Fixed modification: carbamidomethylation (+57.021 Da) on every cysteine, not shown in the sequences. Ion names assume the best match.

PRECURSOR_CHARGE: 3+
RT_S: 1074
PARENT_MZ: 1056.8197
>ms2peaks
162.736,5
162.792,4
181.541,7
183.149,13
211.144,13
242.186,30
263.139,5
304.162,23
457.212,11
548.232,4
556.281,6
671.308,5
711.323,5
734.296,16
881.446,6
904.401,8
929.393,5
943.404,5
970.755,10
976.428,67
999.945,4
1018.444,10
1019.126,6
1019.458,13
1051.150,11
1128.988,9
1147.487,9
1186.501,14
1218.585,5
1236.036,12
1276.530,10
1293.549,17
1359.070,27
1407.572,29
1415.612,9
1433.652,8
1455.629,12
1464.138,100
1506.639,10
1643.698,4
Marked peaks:
183.149	int PL-CO
211.144	int PL
242.186	b2
304.162	y2
457.212	int PLMD
548.232	y4
556.281	int PLMDV
671.308	int PLMDVD
734.296	y6
881.446	b15 2+
904.401	y8
943.404	y16 2+
976.428	y25 3+
999.945	y17 2+
1018.444	y9
1019.126	y26 3+
1019.458	y26 3+ isotope
1051.150	p-NH3 3+
1128.988	y19 2+
1147.487	y10
1186.501	y20 2+
1236.036	y21 2+
1276.530	y11
1293.549	y22 2+
1359.070	y23 2+
1407.572	y12
1415.612	y24 2+
1455.629	y25-NH3 2+
1464.138	y25 2+
1506.639	y13
1643.698	y14
Potential peptides:
- LKPLMDVDEEIQNHVMEENGIGEEDER, 99%
Modified residues: none
Elemental formula: C131H210N36O51S2
Monoisotopic mass: 3167.4387 Da
Error: -0.5 ppm
Explained intensity: 90%
Cleavages seen: 20 of 26
Protein: Proteasome activator complex subunit 4 (PSME4, Q14997)
Measured neutral mass: 3167.437 Da
Residues the ladder does not order: Q12-N13, G20-I21, G22-E23, E24-D25, E26-R27

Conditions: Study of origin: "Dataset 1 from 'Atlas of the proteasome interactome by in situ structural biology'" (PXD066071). The biological source of the sample is Homo sapiens. Conditions of this sample: treatment: in situ SDA crosslinking with UV; fraction: SEC fraction 5. The proteins underwent trypsin digestion. Measurements were performed with Orbitrap Eclipse as the instrument.